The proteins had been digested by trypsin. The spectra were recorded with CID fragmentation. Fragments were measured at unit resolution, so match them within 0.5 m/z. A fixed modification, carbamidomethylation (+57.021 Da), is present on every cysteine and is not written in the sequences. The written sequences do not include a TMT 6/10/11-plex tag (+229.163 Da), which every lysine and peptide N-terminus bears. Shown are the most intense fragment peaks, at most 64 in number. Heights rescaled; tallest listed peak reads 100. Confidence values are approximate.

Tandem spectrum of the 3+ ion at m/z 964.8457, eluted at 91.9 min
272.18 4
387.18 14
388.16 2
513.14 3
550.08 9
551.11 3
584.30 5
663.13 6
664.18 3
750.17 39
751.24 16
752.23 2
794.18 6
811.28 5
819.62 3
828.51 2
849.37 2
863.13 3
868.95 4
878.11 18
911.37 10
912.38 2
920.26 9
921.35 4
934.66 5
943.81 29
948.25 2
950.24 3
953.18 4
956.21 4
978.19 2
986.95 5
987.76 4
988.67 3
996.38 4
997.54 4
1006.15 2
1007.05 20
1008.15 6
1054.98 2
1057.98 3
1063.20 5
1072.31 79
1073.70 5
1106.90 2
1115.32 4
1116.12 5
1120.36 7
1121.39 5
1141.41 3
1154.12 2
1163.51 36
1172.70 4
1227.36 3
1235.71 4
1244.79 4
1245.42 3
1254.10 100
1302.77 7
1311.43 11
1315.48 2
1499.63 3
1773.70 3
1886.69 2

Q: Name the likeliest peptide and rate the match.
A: VLAAGGLGQGSSSGQSSVLSGISLYDPR
Certainty: confident

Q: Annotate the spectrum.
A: 387.18 y3, 388.16 y3 13C, 513.14 b3, 550.08 y4, 551.11 y4 13C, 584.30 b4, 663.13 y5, 664.18 y5 13C, 750.17 y6, 751.24 y6 13C, 811.28 b7, 863.13 y7, 878.11 b18-H2O 2+, 911.37 y18-H2O 2+, 920.26 y8, 921.35 y8 13C, 943.81 b19 2+, 986.95 b20 2+, 996.38 b9, 1072.31 b22 2+, 1115.32 b23 2+, 1120.36 y10, 1121.39 y10 13C, 1163.51 b24-H2O 2+ or b24-NH3 2+, 1227.36 b12, 1254.10 b25 2+, 1311.43 b26 2+, 1499.63 b15